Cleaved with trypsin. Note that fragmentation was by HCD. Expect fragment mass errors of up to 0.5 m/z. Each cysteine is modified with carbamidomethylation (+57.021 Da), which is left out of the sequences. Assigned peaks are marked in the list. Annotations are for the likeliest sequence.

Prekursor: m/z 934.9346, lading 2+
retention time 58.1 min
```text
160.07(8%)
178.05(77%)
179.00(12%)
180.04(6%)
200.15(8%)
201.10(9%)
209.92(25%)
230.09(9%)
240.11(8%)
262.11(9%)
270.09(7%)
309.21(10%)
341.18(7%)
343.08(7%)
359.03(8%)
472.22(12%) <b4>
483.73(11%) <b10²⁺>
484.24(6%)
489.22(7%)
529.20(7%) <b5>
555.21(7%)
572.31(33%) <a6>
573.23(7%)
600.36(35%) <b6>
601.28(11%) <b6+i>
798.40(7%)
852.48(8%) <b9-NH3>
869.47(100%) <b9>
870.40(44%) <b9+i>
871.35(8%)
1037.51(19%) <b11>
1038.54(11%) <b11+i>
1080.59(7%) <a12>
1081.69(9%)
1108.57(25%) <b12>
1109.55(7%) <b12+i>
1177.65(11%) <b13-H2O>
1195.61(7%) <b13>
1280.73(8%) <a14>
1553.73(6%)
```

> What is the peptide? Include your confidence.
1. RGEEGAPGDPAASLEDNLA, confident

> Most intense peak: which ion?
mz=869.47; ion=b9; description=the first 9 residues (RGEEGAPGD), charge 1+

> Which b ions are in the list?
b4, b5, b6, b9, b10, b11, b12 and b13.

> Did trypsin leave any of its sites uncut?
1, namely after R1.

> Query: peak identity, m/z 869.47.
The peak at m/z 869.47 belongs to b9, i.e. the first 9 residues (RGEEGAPGD), charge 1+.